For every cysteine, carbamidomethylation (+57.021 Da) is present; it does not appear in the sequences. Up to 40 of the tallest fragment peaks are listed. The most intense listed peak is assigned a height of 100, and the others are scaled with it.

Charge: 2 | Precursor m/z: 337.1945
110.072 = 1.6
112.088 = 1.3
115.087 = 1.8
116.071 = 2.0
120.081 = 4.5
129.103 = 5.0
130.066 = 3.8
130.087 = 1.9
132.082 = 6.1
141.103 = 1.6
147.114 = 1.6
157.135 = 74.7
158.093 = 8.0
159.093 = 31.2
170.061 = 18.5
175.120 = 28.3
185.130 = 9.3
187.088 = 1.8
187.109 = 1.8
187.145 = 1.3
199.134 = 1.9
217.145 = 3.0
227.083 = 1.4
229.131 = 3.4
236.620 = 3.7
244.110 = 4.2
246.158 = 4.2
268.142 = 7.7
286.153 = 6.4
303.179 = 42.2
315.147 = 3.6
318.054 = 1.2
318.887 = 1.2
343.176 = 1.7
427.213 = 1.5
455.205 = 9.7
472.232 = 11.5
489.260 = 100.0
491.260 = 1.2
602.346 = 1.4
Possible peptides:
1. ALWGAR (99%)
Modified residues: none; Calculated monoisotopic mass: 672.3707 Da; Backbone bonds with an ion: 5 of 5; Precursor neutral mass: 672.374 Da; Residues the ladder does not order: none
Peaks accounted for:
immonium R-NH3	112.088
a2	157.135
y1-NH3	158.093
immonium W	159.093
y1	175.120
b2	185.130
y2-NH3	229.131
y4-NH3^2+	236.620
internal-WG	244.110
y2	246.158
y3-NH3	286.153
y3	303.179
internal-WGA	315.147
y4-NH3	472.232
y4	489.260
y5	602.346

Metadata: The sample is from Homo sapiens. Note that fragmentation was by HCD.